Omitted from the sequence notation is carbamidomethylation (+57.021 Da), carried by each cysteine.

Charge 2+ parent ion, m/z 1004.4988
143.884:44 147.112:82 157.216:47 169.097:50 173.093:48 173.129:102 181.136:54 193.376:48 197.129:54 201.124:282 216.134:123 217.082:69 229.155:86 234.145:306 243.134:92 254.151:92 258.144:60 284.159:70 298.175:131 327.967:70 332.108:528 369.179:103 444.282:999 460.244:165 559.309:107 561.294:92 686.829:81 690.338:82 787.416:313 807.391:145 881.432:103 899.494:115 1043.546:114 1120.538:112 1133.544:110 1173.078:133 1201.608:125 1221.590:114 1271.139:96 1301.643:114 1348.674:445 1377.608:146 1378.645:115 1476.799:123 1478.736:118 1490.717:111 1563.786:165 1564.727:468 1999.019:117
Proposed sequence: SEDISKFDWLDLDPLSK (prob. 0.99)
Monoisotopic mass: 2006.9837 Da; Precursor mass error: -0.3 ppm; Intensity explained: 62%; Bonds covered: 11 of 16; Protein's organism: Homo sapiens; Order not shown by the fragments: S1-E2, D8-L10, D11-L12, P14-L15
Ions assigned: 147.112 (y1) | 173.129 (internal IS-CO) | 201.124 (internal IS) | 216.134 (y2-H2O) | 217.082 (b2) | 234.145 (y2) | 298.175 (internal PLS) | 332.108 (b3) | 444.282 (y4) | 559.309 (y5) | 787.416 (y7) | 807.391 (b7) | 1201.608 (y10) | 1221.590 (b10) | 1348.674 (y11) | 1476.799 (y12) | 1563.786 (y13) | 1564.727 (b13)

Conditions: Source species: Homo sapiens. Recorded for this sample: run type: fraction series; strain: MHCC97H; material: cells; health: hepatocellular carcinoma; method: Q Exactive, data-dependent LC-MS/MS; fraction: fraction 8. Fragmentation technique: HCD.